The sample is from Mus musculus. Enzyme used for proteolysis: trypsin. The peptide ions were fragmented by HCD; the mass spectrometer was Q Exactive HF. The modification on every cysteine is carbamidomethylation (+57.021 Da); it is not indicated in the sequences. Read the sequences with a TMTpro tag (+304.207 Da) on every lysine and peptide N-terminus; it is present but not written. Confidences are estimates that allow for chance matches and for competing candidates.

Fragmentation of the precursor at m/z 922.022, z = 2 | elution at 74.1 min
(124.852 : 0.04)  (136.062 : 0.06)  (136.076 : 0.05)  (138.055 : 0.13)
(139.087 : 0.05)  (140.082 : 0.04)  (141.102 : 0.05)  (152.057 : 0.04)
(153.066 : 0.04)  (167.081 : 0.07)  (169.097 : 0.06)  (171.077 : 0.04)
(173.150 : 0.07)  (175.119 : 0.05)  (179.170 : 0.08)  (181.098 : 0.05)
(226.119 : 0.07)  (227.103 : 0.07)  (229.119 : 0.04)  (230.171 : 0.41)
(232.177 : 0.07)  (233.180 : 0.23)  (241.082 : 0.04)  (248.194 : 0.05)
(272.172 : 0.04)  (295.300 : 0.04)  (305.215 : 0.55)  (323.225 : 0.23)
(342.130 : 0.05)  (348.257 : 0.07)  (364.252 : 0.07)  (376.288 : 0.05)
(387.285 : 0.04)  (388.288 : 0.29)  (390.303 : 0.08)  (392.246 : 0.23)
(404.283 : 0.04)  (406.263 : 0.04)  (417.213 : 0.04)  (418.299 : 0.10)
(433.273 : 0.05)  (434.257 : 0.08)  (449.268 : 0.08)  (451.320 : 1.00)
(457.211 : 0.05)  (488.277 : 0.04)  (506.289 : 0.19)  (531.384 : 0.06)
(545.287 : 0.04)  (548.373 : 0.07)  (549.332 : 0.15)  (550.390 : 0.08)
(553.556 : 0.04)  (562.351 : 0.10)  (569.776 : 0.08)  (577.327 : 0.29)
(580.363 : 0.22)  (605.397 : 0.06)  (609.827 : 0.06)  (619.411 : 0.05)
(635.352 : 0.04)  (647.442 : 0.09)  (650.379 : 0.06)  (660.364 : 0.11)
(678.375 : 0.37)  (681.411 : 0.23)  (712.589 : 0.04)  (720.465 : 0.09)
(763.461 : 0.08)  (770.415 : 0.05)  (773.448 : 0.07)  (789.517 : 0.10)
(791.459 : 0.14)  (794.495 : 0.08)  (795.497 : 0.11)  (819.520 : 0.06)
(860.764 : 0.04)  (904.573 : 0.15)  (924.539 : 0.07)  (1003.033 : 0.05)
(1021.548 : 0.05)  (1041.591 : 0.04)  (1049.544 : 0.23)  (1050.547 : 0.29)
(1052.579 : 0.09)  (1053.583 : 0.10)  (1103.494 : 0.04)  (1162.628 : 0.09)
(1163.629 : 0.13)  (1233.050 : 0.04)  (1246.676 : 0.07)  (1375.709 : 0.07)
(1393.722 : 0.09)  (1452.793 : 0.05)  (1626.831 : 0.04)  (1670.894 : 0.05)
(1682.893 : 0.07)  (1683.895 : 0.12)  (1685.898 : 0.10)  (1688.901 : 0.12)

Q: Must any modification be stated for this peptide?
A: No modification to report.

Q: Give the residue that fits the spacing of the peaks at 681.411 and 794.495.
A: That is a gap of 113.084, so it matches leucine or isoleucine (L/I) (residue mass 113.084).

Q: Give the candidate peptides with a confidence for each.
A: {"SGGATIEELTEK": "near certain, 99%"}

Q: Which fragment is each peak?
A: 451.32: y1 +K, 580.36: y2 +E, 681.41: y3 +T, 794.50: y4 +L, 1052.58: y6 +EE, 392.25: b1 +S, 449.27: b2 +G, 506.29: b3 +G, 577.33: b4 +A, 678.38: b5 +T, 791.46: b6 +I, 1049.54: b8 +EE, 1162.63: b9 +L, 562.35: y2-H2O, 488.28: b3-H2O, 660.36: b5-H2O, 773.45: b6-H2O, 364.25: a1, 549.33: a4, 650.38: a5, 763.46: a6, 1021.55: a8, 305.22: intact tag, 1050.55: b8 iso1, 1053.58: y6 iso1

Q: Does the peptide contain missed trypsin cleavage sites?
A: Missed cleavages: none.

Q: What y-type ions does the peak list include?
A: y1, y2, y3, y4 and y6.